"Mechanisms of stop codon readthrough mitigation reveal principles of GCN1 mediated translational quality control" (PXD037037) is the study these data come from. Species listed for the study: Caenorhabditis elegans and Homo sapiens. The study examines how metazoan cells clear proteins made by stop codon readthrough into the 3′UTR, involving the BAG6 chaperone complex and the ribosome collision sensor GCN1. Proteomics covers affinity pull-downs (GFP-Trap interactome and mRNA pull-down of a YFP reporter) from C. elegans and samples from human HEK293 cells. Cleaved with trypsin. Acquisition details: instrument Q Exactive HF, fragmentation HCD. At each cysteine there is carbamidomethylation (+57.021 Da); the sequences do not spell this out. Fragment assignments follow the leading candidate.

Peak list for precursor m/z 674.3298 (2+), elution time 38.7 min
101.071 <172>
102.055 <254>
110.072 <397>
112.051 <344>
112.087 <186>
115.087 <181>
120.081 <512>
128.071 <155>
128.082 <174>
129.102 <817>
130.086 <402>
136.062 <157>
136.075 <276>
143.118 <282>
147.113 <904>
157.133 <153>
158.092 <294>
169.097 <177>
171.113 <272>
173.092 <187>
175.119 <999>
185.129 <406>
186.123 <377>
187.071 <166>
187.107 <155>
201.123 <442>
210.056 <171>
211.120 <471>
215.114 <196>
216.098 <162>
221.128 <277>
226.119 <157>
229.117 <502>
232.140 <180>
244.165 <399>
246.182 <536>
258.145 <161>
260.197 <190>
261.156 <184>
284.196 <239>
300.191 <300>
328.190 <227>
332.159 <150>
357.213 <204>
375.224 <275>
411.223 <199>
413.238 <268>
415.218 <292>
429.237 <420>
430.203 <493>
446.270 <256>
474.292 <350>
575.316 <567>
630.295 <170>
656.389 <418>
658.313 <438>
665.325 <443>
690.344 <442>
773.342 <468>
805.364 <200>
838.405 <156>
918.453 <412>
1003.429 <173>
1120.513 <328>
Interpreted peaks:
| m/z | ion |
|---|---|
| 102.06 | Imm-E |
| 112.09 | Imm-R-NH3 |
| 158.09 | y1-NH3 |
| 175.12 | y1 |
| 211.12 | b2-NH3 |
| 215.11 | y2-NH3 |
| 232.14 | y2 |
| 430.20 | b4 |
| 446.27 | y4 |
| 575.32 | y5 |
| 630.30 | y11-NH3++ |
| 658.31 | b6 |
| 665.33 | prec-H2O++ |
| 690.34 | y6 |
| 773.34 | b7 |
| 805.36 | y7 |
| 918.45 | y8 |
| 1003.43 | b9 |
| 1120.51 | y10 |
Peptide matches:
* ARSDLDDETIGR, 0.99
Mods: none; Elemental formula: C53H90N18O23; Calculated monoisotopic mass: 1346.6426 Da; Share of listed intensity explained: 34%; From protein: Intermediate filament protein ifb-1 (ifb-1, Q19289); Taxon: Caenorhabditis elegans; Measured neutral mass: 1346.645 Da; Order not fixed by the main ion series: A1-R2, S3-D4